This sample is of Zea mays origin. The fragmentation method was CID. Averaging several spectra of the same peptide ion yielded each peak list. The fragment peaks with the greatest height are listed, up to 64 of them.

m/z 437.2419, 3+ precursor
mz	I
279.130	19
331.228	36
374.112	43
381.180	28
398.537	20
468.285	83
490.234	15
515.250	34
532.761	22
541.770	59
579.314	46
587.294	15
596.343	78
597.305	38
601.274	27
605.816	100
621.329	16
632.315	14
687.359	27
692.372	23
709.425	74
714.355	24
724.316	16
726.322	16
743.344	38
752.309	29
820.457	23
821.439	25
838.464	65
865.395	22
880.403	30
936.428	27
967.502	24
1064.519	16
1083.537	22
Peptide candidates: {"VKDEELQHLAK": "very strong, 99%"}
Elemental formula: C57H96N16O19
Theoretical neutral mass: 1308.7038 Da
Bond coverage: 8 of 10
Order not shown by the fragments: L9-K11
Fragment annotation: 331.228 [y3], 374.112 [internal-DEE], 468.285 [y4], 490.234 [b8 2+], 532.761 [y9-H2O 2+], 541.770 [y9 2+], 579.314 [y5-NH3], 596.343 [y5], 597.305 [y10-NH3 2+], 601.274 [b5], 605.816 [y10 2+], 709.425 [y6], 714.355 [b6], 820.457 [y7-H2O], 821.439 [y7-NH3], 838.464 [y7], 967.502 [y8], 1064.519 [y9-H2O]